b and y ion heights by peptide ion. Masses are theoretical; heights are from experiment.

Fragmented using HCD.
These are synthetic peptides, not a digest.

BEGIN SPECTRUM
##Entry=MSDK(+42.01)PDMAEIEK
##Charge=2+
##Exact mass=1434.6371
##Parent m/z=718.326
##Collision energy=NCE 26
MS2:
147.113 ... 60 "y1+"
219.080 ... 50 "b2+"
276.155 ... 40 "y2+"
334.107 ... 20 "b3+"
389.239 ... 40 "y3+"
466.723 ... 30 "y8++"
504.212 ... 180 "b4+"
518.282 ... 40 "y4+"
551.776 ... 100 "y9++"
589.319 ... 40 "y5+"
609.290 ... 40 "y10++"
652.806 ... 50 "y11++"
720.360 ... 60 "y6+"
835.387 ... 40 "y7+"
932.439 ... 1000 "y8+"
1102.545 ... 60 "y9+"
1217.572 ... 80 "y10+"
1304.604 ... 70 "y11+"
END SPECTRUM

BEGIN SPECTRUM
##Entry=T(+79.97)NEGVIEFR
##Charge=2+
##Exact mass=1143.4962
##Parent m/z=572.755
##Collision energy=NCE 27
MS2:
175.119 ... 90 "y1+"
322.187 ... 260 "y2+"
451.230 ... 300 "y3+"
482.248 ... 40 "y8++"
564.314 ... 830 "y4+"
663.382 ... 150 "y5+"
720.404 ... 1000 "y6+"
849.446 ... 270 "y7+"
963.489 ... 180 "y8+"
END SPECTRUM

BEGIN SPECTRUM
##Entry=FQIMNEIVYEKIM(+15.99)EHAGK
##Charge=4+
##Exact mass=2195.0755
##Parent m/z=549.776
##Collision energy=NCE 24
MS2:
275.171 ... 20 "y3+"
276.134 ... 150 "b2+"
389.218 ... 60 "b3+"
407.869 ... 30 "y10+++"
440.892 ... 110 "y11+++"
465.247 ... 20 "y8++"
478.587 ... 30 "y12+++"
520.259 ... 30 "b4+"
529.769 ... 90 "y9++"
559.615 ... 20 "y14+++"
603.295 ... 90 "y15+++"
611.300 ... 530 "y10++"
634.302 ... 50 "b5+"
640.990 ... 180 "y16+++"
660.834 ... 1000 "y11++"
717.376 ... 160 "y12++"
763.344 ... 320 "b6+"
781.898 ... 40 "y13++"
801.392 ... 20 "y7+"
838.919 ... 110 "y14++"
876.428 ... 60 "b7+"
904.440 ... 40 "y15++"
END SPECTRUM

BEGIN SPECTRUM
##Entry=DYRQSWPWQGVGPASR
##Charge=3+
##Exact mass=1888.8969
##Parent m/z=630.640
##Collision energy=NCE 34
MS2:
175.119 ... 160 "y1+"
215.624 ... 60 "y4++"
244.135 ... 20 "y5++"
262.151 ... 30 "y2+"
279.098 ... 20 "b2+"
333.188 ... 50 "y3+"
418.688 ... 70 "b6++"
430.241 ... 190 "y4+"
435.199 ... 60 "b3+"
467.214 ... 70 "b7++"
487.262 ... 520 "y5+"
527.775 ... 30 "y10++"
560.254 ... 30 "b8++"
563.257 ... 40 "b4+"
586.331 ... 150 "y6+"
624.283 ... 50 "b9++"
643.352 ... 1000 "y7+"
650.289 ... 190 "b5+"
652.794 ... 40 "b10++"
771.411 ... 500 "y8+"
836.369 ... 610 "b6+"
957.490 ... 140 "y9+"
1054.543 ... 110 "y10+"
1119.501 ... 100 "b8+"
1304.581 ... 30 "b10+"
END SPECTRUM